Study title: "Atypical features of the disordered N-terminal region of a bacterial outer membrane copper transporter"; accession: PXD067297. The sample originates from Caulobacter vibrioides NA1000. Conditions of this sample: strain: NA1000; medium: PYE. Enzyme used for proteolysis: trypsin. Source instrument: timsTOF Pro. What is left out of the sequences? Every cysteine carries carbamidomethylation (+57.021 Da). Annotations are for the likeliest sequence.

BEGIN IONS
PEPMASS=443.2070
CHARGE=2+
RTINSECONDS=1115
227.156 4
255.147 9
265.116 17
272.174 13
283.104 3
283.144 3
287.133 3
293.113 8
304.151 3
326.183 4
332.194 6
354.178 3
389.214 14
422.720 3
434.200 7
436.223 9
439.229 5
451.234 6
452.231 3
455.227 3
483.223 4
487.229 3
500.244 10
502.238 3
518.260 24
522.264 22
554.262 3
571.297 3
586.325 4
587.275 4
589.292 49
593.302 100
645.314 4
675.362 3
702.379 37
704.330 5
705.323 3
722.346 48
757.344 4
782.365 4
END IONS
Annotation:
451.234,y(3) +FER
522.264,y(4) +A
593.302,y(5) +A
722.346,y(6) +E
293.113,b(2) +YE
287.133,y(2)-NH3
704.330,y(6)-H2O
705.323,y(6)-NH3
265.116,a(2)
434.200,prec-H2O++
Plausible peptides:
- YEAAFER (confidence 98%)
PTMs: none | Molecular formula: C40H56N10O13 | Theoretical neutral mass: 884.4028 Da | Matched intensity: 48% | Protein match: Chaperone protein dnaK (CCNA_01543, A0A0H3C6X4) | Position in protein: 163-169 | Order not fixed by the main ion series: F5-R7